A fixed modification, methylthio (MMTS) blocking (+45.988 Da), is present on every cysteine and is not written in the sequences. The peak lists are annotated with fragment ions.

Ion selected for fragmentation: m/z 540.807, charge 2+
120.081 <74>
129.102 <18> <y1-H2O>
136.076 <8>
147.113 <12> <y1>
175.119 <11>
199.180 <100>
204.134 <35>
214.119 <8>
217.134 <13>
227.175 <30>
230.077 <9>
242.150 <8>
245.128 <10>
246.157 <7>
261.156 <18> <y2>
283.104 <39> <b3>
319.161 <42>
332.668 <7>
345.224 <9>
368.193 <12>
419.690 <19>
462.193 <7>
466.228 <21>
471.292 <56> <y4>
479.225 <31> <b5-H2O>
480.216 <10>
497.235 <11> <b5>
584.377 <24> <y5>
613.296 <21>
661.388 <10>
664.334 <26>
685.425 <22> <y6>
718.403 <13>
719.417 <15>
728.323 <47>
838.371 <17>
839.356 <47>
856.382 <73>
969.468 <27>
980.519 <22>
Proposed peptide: (pyro)-QGNLTLPLNK, confident, 99%
Explained intensity: 23%
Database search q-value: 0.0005
From protein: NAD kinase 2, mitochondrial (Nadk2, Q1HCL7)
Measured neutral mass: 1079.599 Da
Residues whose order the peaks leave open: Q1-N3, P7-L8

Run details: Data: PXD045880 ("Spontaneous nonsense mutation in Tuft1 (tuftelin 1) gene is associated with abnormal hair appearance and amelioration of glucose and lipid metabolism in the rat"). Sample species: Rattus norvegicus. Sample details: strain: BXH6 recombinant inbred; material: liver; genotype: wild type. Digestion of the proteins employed trypsin. Spectra were acquired by HCD fragmentation; the instrument was Orbitrap Exploris 480.